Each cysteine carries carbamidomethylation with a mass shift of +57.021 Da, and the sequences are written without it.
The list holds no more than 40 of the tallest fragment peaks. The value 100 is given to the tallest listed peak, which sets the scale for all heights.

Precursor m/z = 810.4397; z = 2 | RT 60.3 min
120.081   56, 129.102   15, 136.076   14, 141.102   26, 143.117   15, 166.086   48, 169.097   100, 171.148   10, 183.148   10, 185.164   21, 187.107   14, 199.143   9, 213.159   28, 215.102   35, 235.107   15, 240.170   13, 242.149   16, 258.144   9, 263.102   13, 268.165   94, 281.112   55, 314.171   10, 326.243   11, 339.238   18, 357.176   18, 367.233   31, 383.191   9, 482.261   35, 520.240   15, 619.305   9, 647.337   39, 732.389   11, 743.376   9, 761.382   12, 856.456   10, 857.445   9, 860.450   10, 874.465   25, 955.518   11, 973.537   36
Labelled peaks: [(166.09, "y1 +F"), (281.11, "y2 +D"), (647.34, "y6"), (213.16, "b2 +VI"), (326.24, "b3 +L"), (874.47, "b8"), (973.54, "b9 +V"), (263.10, "y2-H2O"), (856.46, "b8-H2O"), (857.45, "b8-NH3"), (955.52, "b9-H2O"), (185.16, "a2"), (258.14, "int(TGV)"), (268.17, "int(VPA)"), (314.17, "int(VVD)"), (357.18, "int(LQD)"), (367.23, "int(VPAV)"), (482.26, "int(PAVVD)"), (120.08, "imm(F)")]
Peptide matches:
- VILQDFTGVPAVVDF: 0.90
Calculated monoisotopic mass: 1618.8607 Da | Share of listed intensity explained: 59% | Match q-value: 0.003 | Specificity: one end was not made by the enzyme | Residues the ladder does not order: V1-I2, Q4-G8, P10-V13

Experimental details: Digestion was done with trypsin. For these spectra the fragmentation method was HCD.